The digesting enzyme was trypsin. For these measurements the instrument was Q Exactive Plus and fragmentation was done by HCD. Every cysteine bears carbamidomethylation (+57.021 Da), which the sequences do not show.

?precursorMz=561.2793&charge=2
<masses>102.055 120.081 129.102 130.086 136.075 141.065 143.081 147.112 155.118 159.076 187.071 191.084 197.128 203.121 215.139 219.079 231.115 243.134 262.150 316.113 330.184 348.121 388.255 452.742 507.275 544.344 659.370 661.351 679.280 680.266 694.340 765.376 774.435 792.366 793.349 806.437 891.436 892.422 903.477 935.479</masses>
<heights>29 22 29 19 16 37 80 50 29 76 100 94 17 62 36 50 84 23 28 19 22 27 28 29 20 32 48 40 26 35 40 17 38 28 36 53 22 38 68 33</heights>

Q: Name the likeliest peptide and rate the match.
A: GEEFDGVAAVK - high, 99%

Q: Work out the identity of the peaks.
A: {"y1 +K": 147.11, "y4 +AAV": 388.26, "y6 +GV": 544.34, "y7 +D": 659.37, "y8 +F": 806.44, "y9 +E": 935.48, "b2 +GE": 187.07, "b3 +E": 316.11, "y1-H2O": 129.10, "y1-NH3": 130.09, "a2": 159.08, "Imm-E": 102.06, "Imm-F": 120.08}

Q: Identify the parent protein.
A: Delta(24)-sterol reductase (AXG93_3544s1030, A0A176VRE0), residues 472 to 482.

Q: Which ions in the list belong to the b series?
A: b2 and b3.